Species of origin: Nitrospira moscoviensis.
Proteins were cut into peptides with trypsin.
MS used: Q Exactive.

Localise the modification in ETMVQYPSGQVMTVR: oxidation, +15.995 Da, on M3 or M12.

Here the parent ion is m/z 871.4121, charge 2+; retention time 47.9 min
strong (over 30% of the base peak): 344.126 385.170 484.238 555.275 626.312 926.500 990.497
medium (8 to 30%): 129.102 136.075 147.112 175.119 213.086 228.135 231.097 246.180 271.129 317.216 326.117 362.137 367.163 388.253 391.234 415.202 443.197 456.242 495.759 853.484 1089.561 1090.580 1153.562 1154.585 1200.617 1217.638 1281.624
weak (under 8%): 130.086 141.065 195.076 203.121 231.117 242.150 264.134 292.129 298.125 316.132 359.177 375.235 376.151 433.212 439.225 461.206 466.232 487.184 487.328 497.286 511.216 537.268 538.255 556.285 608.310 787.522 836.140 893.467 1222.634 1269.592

The modified residue is M12: ETMVQYPSGQVM(ox)TVR. Ion(s) b3 at 362.137, y9 at 990.497 and y10 at 1153.562: match for M12, no match for M3.

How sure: very high, 99%
Assigned peaks: 136.075 -> immonium Y; 175.119 -> y1; 213.086 -> b2-18; 231.097 -> b2; 344.126 -> b3-18; 359.177 -> internal-MVQ; 362.137 -> b3; 375.235 -> y3; 433.212 -> a4; 443.197 -> b4-18; 461.206 -> b4; 495.759 -> y9^2; 926.500 -> y9-64; 990.497 -> y9; 1089.561 -> y10-64; 1153.562 -> y10; 1281.624 -> y11